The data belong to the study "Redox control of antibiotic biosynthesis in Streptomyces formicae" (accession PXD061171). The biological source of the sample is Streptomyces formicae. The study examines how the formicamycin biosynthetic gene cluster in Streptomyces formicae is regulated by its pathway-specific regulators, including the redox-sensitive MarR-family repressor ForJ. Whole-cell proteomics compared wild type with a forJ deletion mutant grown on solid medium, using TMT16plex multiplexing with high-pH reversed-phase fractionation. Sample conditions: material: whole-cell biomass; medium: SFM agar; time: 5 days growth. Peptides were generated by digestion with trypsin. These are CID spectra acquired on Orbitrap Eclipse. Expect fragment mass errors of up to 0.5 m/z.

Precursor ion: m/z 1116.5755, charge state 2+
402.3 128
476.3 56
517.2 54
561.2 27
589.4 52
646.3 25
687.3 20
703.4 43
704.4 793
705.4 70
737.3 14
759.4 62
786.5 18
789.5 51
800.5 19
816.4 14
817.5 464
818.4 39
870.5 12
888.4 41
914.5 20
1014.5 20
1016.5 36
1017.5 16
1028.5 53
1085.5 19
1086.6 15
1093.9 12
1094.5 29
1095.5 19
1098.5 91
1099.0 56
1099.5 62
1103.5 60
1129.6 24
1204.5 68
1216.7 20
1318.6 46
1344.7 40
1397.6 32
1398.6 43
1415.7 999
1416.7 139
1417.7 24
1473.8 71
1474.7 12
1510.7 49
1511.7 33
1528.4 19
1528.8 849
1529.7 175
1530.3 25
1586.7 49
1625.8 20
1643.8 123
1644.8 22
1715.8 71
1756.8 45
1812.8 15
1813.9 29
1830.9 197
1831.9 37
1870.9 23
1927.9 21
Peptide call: [TMTpro]-GNLDLPNTSQEIEDAVGR (prob. 0.99)
Modifications: a TMTpro tag on the N-terminus
Precursor mass error: +0.4 ppm
Share of listed intensity explained: 91%
Backbone bonds with an ion: 14 of 17
Protein: Integral membrane protein (KY5_7832, A0A291QLY3)
Ions assigned: y4+ (402.3), y5+ (517.2), y6+ (646.3), y7+ (759.4), y8+ (888.4), y9+ (1016.5), y10+ (1103.5), y11+ (1204.5), y12+ (1318.6), y13+ (1415.7), y14+ (1528.8), y15+ (1643.8), y16+ (1756.8), y17+ (1870.9), b2+ (476.3), b3+ (589.4), b4+ (704.4), b5+ (817.5), b6+ (914.5), b7+ (1028.5), b8+ (1129.6), b9+ (1216.7), b10+ (1344.7), b11+ (1473.8), b12+ (1586.7), b13+ (1715.8), b14+ (1830.9), y10-H2O+ (1085.5), y13-H2O+ (1397.6), y13-NH3+ (1398.6), y14-H2O+ (1510.7), y15-H2O+ (1625.8), b4-NH3+ (687.3), b5-NH3+ (800.5), b14-NH3+ (1813.9), a3+ (561.2), a5+ (789.5), b4+ M+1 (705.4), b5+ M+1 (818.4), y9+ M+1 (1017.5), y13+ M+1 (1416.7), b11+ M+1 (1474.7), y14+ M+1 (1529.7), y15+ M+1 (1644.8), b14+ M+1 (1831.9)